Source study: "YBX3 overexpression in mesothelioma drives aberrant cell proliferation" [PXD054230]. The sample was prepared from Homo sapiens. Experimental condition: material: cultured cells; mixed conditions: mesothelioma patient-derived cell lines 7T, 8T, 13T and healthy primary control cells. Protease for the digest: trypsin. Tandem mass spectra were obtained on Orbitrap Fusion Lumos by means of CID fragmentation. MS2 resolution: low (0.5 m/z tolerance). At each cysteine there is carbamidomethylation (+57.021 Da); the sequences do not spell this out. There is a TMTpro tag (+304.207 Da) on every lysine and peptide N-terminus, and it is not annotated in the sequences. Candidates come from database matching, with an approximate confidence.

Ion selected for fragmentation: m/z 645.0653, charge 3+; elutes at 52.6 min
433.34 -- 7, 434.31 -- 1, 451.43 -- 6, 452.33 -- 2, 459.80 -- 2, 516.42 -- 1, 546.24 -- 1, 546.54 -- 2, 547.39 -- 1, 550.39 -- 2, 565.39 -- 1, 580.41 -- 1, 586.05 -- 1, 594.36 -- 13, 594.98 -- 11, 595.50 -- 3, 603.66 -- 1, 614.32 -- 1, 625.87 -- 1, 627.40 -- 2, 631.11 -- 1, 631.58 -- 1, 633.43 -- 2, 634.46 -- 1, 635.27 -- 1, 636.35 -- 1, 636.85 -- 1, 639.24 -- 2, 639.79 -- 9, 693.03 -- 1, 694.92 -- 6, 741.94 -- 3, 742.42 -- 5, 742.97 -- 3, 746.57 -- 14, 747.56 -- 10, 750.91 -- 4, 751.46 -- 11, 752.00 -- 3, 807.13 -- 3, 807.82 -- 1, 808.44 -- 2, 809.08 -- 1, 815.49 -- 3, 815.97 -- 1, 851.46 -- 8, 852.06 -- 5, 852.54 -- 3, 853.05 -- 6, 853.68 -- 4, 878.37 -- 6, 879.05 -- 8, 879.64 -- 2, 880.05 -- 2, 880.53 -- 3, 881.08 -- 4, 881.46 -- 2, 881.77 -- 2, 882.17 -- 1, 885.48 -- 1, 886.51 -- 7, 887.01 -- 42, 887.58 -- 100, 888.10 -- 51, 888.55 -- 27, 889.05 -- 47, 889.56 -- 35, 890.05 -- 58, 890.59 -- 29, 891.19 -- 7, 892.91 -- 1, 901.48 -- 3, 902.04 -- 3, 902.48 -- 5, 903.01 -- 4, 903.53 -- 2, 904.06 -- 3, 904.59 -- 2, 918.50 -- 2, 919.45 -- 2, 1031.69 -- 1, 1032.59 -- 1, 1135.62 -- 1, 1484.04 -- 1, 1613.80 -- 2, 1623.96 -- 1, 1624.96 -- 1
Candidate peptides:
1. QLSGNNIRPVVK (90%)
Formula: C73[13C]14H151N21[15N]4O23
Share of listed intensity explained: 9%
Bond coverage: 5 of 11
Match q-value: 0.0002
Protein: Myoferlin (MYOF, Q9NZM1)
Species: Homo sapiens
Measured neutral mass: 1932.174 Da
Order taken from the database: L2-S3, G4-I7, P9-V11
Fragment ions: 451.43 = y1, 452.33 = y1 13C, 594.36 = b8++, 633.43 = b3, 634.46 = b3 13C, 639.24 = precursor-H2O+++, 746.57 = y4, 751.46 = y11++, 901.48 = b6-NH3, 902.48 = y5